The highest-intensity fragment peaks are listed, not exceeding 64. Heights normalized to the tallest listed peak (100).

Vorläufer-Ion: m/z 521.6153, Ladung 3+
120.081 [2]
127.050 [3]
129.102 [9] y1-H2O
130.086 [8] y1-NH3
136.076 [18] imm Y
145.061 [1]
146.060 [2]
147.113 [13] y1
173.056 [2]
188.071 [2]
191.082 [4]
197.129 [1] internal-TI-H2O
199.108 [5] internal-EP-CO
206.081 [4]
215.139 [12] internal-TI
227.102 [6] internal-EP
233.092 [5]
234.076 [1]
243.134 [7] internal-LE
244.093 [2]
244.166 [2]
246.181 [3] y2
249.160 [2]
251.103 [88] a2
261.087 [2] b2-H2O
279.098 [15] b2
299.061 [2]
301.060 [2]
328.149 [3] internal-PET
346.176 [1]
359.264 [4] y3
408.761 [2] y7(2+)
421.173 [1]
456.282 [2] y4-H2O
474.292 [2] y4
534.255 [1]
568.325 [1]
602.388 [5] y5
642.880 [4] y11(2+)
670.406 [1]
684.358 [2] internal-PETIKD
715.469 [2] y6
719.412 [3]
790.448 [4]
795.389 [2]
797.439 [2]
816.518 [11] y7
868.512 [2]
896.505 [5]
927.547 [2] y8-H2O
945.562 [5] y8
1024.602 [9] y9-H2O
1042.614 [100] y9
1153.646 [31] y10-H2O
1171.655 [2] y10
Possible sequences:
1. DYLEPETIKDLVK - 99%
Mods: none; Elemental formula: C71H115N15O24; Calculated monoisotopic mass: 1561.8239 Da; Precursor mass error: +0.1 ppm; Share of listed intensity explained: 86%; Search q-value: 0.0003; Source protein: Histidine kinase/HSP90-like ATPase domain-containing protein (NEMVEDRAFT_v1g181671, A7RT97); Position in protein: 259-271; Protein's organism: Nematostella vectensis; Precursor neutral mass: 1561.824 Da; Residues the ladder does not order: D1-Y2

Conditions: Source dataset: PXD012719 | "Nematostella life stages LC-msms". The biological material was derived from Nematostella vectensis. Digestion enzyme: trypsin. Analysis was carried out on Q Exactive. Fragments with a clear isotope pattern were recalculated as singly charged ions.